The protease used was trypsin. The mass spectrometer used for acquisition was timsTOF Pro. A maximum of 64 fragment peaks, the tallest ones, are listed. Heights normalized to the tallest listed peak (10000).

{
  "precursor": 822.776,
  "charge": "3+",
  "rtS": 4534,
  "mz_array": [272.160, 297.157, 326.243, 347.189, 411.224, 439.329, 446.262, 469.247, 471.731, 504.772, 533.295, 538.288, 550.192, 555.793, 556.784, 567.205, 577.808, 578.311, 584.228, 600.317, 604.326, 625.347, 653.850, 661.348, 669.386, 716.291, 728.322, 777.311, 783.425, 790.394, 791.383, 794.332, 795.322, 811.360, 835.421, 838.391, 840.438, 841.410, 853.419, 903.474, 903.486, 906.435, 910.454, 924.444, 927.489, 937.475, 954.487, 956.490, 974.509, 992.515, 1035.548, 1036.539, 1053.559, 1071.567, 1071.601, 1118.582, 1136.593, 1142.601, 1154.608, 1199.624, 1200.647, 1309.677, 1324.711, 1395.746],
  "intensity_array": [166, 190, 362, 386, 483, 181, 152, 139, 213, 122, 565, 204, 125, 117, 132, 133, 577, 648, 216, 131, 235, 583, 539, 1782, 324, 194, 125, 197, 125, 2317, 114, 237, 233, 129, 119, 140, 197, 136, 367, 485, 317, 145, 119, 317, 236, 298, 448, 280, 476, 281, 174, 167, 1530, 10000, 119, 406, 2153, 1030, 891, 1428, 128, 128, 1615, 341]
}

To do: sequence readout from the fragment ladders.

The precursor at m/z 822.776, charge 3+, has a neutral mass of 2465.306 Da.

The y-ion series, read from the C-terminus, with a start of 19.018 (water plus a proton):
y? 347.189: +328.171 = an unassigned stretch
y? 446.262: +99.073 = V
y? 533.295: +87.033 = S
y? 604.326: +71.031 = A
y? 661.348: +57.022 = G
y? 790.394: +129.046 = E
y? 903.474: +113.080 = L/I
y? 974.509: +71.035 = A
y? 1071.567: +97.058 = P
y? 1142.601: +71.034 = A
y? 1199.624: +57.023 = G
Last y -> MH+ (whole peptide): 1266.69 = an unassigned stretch

Reading the b ions from the N-terminus, with a proton (1.007) as the start:
b? 326.243: +325.236 = an unassigned stretch
b? 439.329: +113.086 = L/I
b? 669.386: +230.057 = possibly D + D
b? 783.425: +114.039 = N
b? 840.438: +57.013 = G
b? 954.487: +114.049 = N
b? 1053.559: +99.072 = V
b? 1154.608: +101.049 = T
b? 1324.711: +170.103 = maybe A + V, or G + L/I; order not shown
b? 1395.746: +71.035 = A

The complement of y 1199.624 lies 113.09 from b 1154.608: L/I

Partial sequence: [gap 325.236]L[gap 230.057]NGNVTLGAPALEGASV[gap 328.171]. Read L as L or I.

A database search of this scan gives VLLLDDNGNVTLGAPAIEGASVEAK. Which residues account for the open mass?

325.236: VLL, 325.237 by calculation
230.057: DD, 230.054 by calculation
328.171: EAK, 328.175 by calculation
The whole peptide comes to 2465.301 Da, against 2465.306 measured.

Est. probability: 0.99
Fragment ions:
- TLG internal, 272.160
- GAPA internal, 297.157
- b3, 326.243
- y3, 347.189
- PAIE internal, 411.224
- b4, 439.329
- y4, 446.262
- y5, 533.295
- y13^2, 600.317
- y6, 604.326
- y7, 661.348
- b6, 669.386
- b7, 783.425
- y8, 790.394
- b8, 840.438
- y9, 903.474
- b9-NH3, 937.475
- b9, 954.487
- y10-H2O, 956.490
- y10, 974.509
- b10-H2O, 1035.548
- b10-NH3, 1036.539
- b10, 1053.559
- y11, 1071.567
- y23-H2O^2, 1118.582
- b11-H2O, 1136.593
- y12, 1142.601
- b11, 1154.608
- y13, 1199.624
- b13, 1324.711
- b14, 1395.746